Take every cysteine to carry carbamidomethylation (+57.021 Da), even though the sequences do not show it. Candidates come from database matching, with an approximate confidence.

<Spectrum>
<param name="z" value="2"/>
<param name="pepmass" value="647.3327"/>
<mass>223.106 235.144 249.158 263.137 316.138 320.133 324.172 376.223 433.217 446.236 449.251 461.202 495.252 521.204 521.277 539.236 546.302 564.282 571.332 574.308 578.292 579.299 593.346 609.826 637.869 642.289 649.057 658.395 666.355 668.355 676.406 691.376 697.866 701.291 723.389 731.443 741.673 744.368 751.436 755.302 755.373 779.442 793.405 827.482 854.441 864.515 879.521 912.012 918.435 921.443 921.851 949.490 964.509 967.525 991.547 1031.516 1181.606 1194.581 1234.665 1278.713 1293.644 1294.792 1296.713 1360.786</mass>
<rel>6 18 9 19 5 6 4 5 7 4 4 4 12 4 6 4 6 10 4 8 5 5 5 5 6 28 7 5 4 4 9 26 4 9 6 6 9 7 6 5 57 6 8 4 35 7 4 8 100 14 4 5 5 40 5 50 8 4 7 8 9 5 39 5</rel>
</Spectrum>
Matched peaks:
a2	235.144
b2	263.137
b3	376.223
y4	495.252
b4-H2O	521.277
y5-CH4SO	578.292
y5	642.289
y6-CH4SO	691.376
y6	755.373
y7-CH4SO	854.441
y7	918.435
y8-CH4SO	967.525
y8	1031.516
y9	1194.581
precursor	1293.644
First choice: VYLYLM(ox)NYAK
Estimated confidence: very strong, 99%
Alternative assignments: -
PTMs: oxidation on M6 | Precursor mass error: +2.6 ppm | Explained intensity: 55% | Observed mass: 1292.651 Da | Peptide ends: one end was not made by the enzyme | Order not shown by the fragments: N7-K10

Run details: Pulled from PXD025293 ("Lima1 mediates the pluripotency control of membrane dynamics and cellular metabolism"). The origin of the sample is Mus musculus. Conditions of this sample: treatment: proximity-dependent biotinylation of Lima1 interactors; extract: anti-biotin antibody enrichment of biotinylated peptides. Cleavage enzyme: trypsin. Data acquired on timsTOF Pro. Processing: isotope clusters collapsed and converted to charge 1; other peaks left as measured.